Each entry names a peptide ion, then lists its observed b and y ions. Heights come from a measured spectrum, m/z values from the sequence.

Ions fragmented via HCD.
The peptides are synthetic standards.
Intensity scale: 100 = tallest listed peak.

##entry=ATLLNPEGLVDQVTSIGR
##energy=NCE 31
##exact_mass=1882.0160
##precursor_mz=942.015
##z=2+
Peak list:
173.092:3.3[b(2)] 175.119:5.8[y(1)] 232.140:15.0[y(2)] 286.176:18.5[b(3)]
345.224:6.1[y(3)] 399.260:7.1[b(4)] 432.257:9.2[y(4)] 513.303:7.5[b(5)]
533.304:11.0[y(5)] 632.373:5.0[y(6)] 685.867:22.2[y(13)(2+)] 742.889:2.8[y(14)(2+)]
760.431:18.2[y(7)] 796.420:2.5[b(8)] 875.458:23.9[y(8)] 974.527:20.3[y(9)]
1087.611:6.7[y(10)] 1144.632:24.5[y(11)] 1273.675:8.2[y(12)] 1370.727:100.0[y(13)]
1484.770:28.4[y(14)] 1597.854:3.5[y(15)]
//

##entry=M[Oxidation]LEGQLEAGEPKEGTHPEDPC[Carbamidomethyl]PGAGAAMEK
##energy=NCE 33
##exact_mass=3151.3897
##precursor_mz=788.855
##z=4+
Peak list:
147.113:21.1[y(1)] 261.127:72.3[b(2)] 276.155:15.8[y(2)] 390.169:39.0[b(3)]
407.196:18.3[y(3)] 416.205:22.3[y(9)(2+)] 478.233:15.7[y(4)] 496.220:7.4[y(10)(2+)]
544.747:20.0[y(11)(2+)] 549.270:6.1[y(5)] 575.249:13.6[b(5)] 602.260:6.0[y(12)(2+)]
606.292:26.9[y(6)] 677.329:12.2[y(7)] 688.333:5.4[b(6)] 693.647:8.4[y(20)(3+)]
715.308:39.7[y(14)(2+)] 734.350:13.9[y(8)] 743.348:7.9[b(14)(2+)] 779.348:17.8[y(23)(3+)]
817.376:6.9[b(7)] 822.362:7.1[y(24)(3+)] 831.403:100.0[y(9)] 860.056:9.4[y(25)(3+)]
862.401:5.1[b(16)(2+)] 862.872:7.2[y(17)(2+)] 921.750:21.1[y(27)(3+)] 964.764:10.3[y(28)(3+)]
991.434:32.5[y(10)] 991.441:32.5[y(19)(2+)] 1002.459:11.1[y(29)(3+)] 1039.967:29.9[y(20)(2+)]
1088.486:69.0[y(11)] 1104.488:9.9[y(21)(2+)] 1132.999:10.3[y(22)(2+)] 1168.518:15.3[y(23)(2+)]
1203.513:11.3[y(12)] 1233.039:9.4[y(24)(2+)] 1429.609:18.3[y(14)]
//

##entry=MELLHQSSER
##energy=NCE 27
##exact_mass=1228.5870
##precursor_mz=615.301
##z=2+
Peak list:
175.119:7.4[y(1)] 261.090:53.8[b(2)] 372.175:44.0[y(6)(2+)] 374.174:56.9[b(3)]
428.717:29.8[y(7)(2+)] 478.226:16.0[y(4)] 485.259:59.4[y(8)(2+)] 487.258:4.1[b(4)]
549.781:17.0[y(9)(2+)] 606.284:98.7[y(5)] 624.317:23.8[b(5)] 743.343:100.0[y(6)]
752.376:5.8[b(6)] 856.427:41.7[y(7)] 969.511:19.3[y(8)] 1098.554:5.7[y(9)]
//

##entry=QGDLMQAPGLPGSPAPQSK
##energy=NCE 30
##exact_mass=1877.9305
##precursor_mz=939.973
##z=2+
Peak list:
147.113:0.9[y(1)] 186.087:3.3[b(2)] 234.145:6.4[y(2)] 301.114:23.6[b(3)]
414.198:11.2[b(4)] 459.256:50.7[y(4)] 530.293:3.5[y(5)] 545.239:10.7[b(5)]
627.346:35.2[y(6)] 673.297:6.7[b(6)] 714.378:7.7[y(7)] 744.334:9.3[b(7)]
771.400:4.6[y(8)] 868.452:100.0[y(9)] 981.536:7.0[y(10)] 1011.493:5.3[b(10)]
1038.558:7.6[y(11)] 1135.611:92.6[y(12)] 1206.648:21.1[y(13)] 1334.706:5.2[y(14)]
1465.747:4.6[y(15)]
//

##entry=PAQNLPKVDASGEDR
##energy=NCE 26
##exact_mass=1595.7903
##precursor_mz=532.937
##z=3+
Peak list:
169.097:29.9[b(2)] 175.119:21.4[y(1)] 290.146:14.8[y(2)] 297.156:21.2[b(3)]
375.219:7.6[b(7)(2+)] 411.199:12.4[b(4)] 419.188:8.4[y(3)] 424.753:15.0[b(8)(2+)]
476.210:11.9[y(4)] 482.267:16.4[b(9)(2+)] 524.283:42.1[b(5)] 537.265:43.5[y(10)(2+)]
563.242:20.6[y(5)] 593.807:8.2[y(11)(2+)] 621.336:53.3[b(6)] 634.279:32.5[y(6)]
650.828:30.8[y(12)(2+)] 714.857:45.9[y(13)(2+)] 750.376:100.0[y(14)(2+)] 848.374:19.5[y(8)]
//

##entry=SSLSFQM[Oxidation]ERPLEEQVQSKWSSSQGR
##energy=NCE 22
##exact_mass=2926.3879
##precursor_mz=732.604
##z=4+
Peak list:
175.071:16.3[b(2)] 175.119:3.4[y(1)] 288.155:9.2[b(3)] 375.187:11.1[b(4)]
541.750:2.8[b(9)(2+)] 615.974:4.9[y(16)(3+)] 621.295:3.4[y(6)] 689.347:68.9[y(12)(2+)]
707.681:2.9[b(18)(3+)] 711.022:7.2[y(18)(3+)] 711.340:15.6[b(12)(2+)] 753.868:4.0[y(13)(2+)]
760.034:9.6[y(19)(3+)] 802.720:27.3[y(20)(3+)] 807.374:3.1[y(7)] 818.390:3.3[y(14)(2+)]
851.743:42.6[y(21)(3+)] 880.754:100.0[y(22)(3+)] 918.449:32.8[y(23)(3+)] 923.458:9.5[y(16)(2+)]
947.459:4.7[y(24)(3+)]
//

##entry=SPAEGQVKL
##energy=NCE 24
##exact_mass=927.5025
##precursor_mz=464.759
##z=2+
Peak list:
132.102:8.1[y(1)] 185.092:32.2[b(2)] 256.129:18.0[b(3)] 260.197:20.0[y(2)]
337.198:0.3[y(6)(2+)] 359.265:4.6[y(3)] 372.716:10.1[y(7)(2+)] 385.172:17.0[b(4)]
399.211:19.8[b(8)(2+)] 421.243:100.0[y(8)(2+)] 442.193:1.5[b(5)] 487.324:1.8[y(4)]
544.345:26.1[y(5)] 570.252:6.7[b(6)] 669.320:24.4[b(7)] 673.388:17.5[y(6)]
744.425:38.4[y(7)] 797.415:3.6[b(8)] 841.478:2.0[y(8)]
//

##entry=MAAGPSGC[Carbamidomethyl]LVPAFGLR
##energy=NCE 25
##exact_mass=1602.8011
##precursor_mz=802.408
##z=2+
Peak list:
175.119:3.1[y(1)] 203.085:5.9[b(2)] 274.122:4.5[b(3)] 288.203:0.3[y(2)]
331.143:5.8[b(4)] 345.224:7.5[y(3)] 428.196:1.1[b(5)] 492.293:4.0[y(4)]
515.228:4.1[b(6)] 563.330:2.3[y(5)] 572.250:4.6[b(7)] 637.340:46.9[y(12)(2+)]
660.383:100.0[y(6)] 665.850:53.1[y(13)(2+)] 701.369:46.1[y(14)(2+)] 732.280:4.1[b(8)]
736.888:8.4[y(15)(2+)] 759.451:19.9[y(7)] 845.364:7.0[b(9)] 872.535:13.3[y(8)]
944.433:27.6[b(10)] 1032.566:11.3[y(9)] 1089.587:16.1[y(10)] 1112.523:1.3[b(12)]
1176.619:5.4[y(11)] 1259.591:2.1[b(13)] 1273.672:16.3[y(12)] 1330.694:6.6[y(13)]
1401.731:3.4[y(14)] 1429.697:1.0[b(15)] 1472.768:0.4[y(15)]
//

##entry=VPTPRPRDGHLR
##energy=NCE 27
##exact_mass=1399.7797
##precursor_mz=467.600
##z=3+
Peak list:
175.119:54.9[y(1)] 197.128:21.5[b(2)] 402.746:8.6[b(7)(2+)] 425.736:19.6[y(7)(2+)]
460.259:47.3[b(8)(2+)] 482.283:26.4[y(4)] 488.770:10.7[b(9)(2+)] 552.313:14.3[y(9)(2+)]
557.299:11.9[b(10)(2+)] 597.310:12.7[y(5)] 602.837:42.9[y(10)(2+)] 613.841:32.9[b(11)(2+)]
651.363:100.0[y(11)(2+)]
//

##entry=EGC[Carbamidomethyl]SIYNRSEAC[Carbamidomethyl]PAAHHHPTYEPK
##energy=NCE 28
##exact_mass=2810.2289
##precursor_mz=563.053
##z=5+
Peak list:
147.113:3.9[y(1)] 187.071:4.8[b(2)] 187.108:1.3[y(3)(2+)] 244.166:36.2[y(2)]
347.102:2.9[b(3)] 367.690:20.6[y(6)(2+)] 382.521:2.9[y(9)(3+)] 436.219:2.4[y(7)(2+)]
462.230:27.1[y(12)(3+)] 504.749:5.1[y(8)(2+)] 515.574:7.3[y(13)(3+)] 536.271:3.7[y(4)]
539.253:4.4[y(14)(3+)] 573.278:7.2[y(9)(2+)] 608.797:12.5[y(10)(2+)] 611.278:4.8[y(16)(3+)]
637.319:2.8[y(5)] 644.315:10.4[y(11)(2+)] 663.311:2.6[y(17)(3+)] 692.841:100.0[y(12)(2+)]
701.326:16.1[y(18)(3+)] 734.372:13.9[y(6)] 755.680:61.3[y(19)(3+)] 772.857:6.0[y(13)(2+)]
793.375:4.4[y(20)(3+)] 808.375:3.3[y(14)(2+)] 822.385:4.7[y(21)(3+)] 871.431:3.8[y(7)]
1008.490:2.0[y(8)]
//